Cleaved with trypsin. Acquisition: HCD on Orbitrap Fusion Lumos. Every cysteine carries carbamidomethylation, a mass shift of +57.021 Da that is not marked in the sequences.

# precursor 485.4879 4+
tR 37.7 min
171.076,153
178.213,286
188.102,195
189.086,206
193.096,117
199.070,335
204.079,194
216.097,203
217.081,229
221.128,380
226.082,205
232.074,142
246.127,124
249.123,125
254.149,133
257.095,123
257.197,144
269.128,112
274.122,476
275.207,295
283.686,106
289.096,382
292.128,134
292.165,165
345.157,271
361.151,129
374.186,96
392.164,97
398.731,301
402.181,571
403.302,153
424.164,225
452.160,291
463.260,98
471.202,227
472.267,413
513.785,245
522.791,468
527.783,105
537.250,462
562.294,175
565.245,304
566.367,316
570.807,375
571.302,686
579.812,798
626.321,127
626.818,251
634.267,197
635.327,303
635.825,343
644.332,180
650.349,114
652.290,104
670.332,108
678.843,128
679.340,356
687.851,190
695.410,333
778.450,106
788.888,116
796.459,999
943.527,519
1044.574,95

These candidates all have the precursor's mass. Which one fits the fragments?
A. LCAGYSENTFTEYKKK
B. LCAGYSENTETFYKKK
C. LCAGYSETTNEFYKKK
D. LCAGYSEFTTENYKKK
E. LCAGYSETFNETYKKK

LCAGYSENTFTEYKKK, listed as A.

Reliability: 99%
Peak identities:
ion	m/z
y6	796.46
y9^2	579.81
y9-17^2	571.30
b4	402.18
y7	943.53
b2	274.12
y8^2	522.79
a5	537.25
y7^2	472.27
internal-CAG	289.10
internal-TF-28	221.13
y9-18^2	570.81
y11-17^2	679.34
y10-17^2	635.83
internal-SE-18	199.07
y5	695.41
y4	566.37
b5	565.25
y10-18^2	635.33
y6^2	398.73
y2	275.21
internal-CAGY	452.16
b3	345.16
y8-18^2	513.79
internal-SE	217.08
internal-SE-28	189.09
internal-NT	216.10
b6-18	634.27
internal-NT-28	188.10
internal-CA-28	204.08
y11^2	687.85
y10^2	644.33
internal-YK	292.17
y3	403.30
y2-18	257.20
internal-CA	232.07
internal-AGY	292.13
y11-18^2	678.84
internal-TF	249.12
a2	246.13
y13-18^2	788.89
y6-18	778.45
y4^2	283.69
y7-18^2	463.26
a4	374.19
y8	1044.57